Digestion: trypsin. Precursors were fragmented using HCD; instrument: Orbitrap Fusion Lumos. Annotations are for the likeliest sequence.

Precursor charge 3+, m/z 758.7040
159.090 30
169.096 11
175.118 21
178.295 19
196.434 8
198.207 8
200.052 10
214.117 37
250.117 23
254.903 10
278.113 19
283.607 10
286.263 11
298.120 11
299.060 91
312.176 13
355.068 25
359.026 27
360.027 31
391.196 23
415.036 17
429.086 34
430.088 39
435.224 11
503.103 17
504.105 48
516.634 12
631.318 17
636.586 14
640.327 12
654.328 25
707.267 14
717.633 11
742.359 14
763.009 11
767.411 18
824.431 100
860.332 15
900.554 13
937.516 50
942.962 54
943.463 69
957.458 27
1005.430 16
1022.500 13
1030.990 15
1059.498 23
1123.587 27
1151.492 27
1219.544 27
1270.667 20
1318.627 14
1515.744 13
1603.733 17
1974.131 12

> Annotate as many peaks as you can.
y1: 175.118
y2: 312.176
y5: 654.328
y6: 767.411
y7: 824.431
y8: 937.516
y9: 1123.587
y10: 1270.667
y16++: 957.458
y17++: 1030.990
y18++: 1059.498
b2: 214.117
b6: 631.318
b10: 1151.492
b14-NH3: 1603.733
immonium W: 159.090

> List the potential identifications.
- (+57.02)-VGFGNVEDEFWLGLDNIHR	85%

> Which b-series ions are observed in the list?
b2, b6 and b10.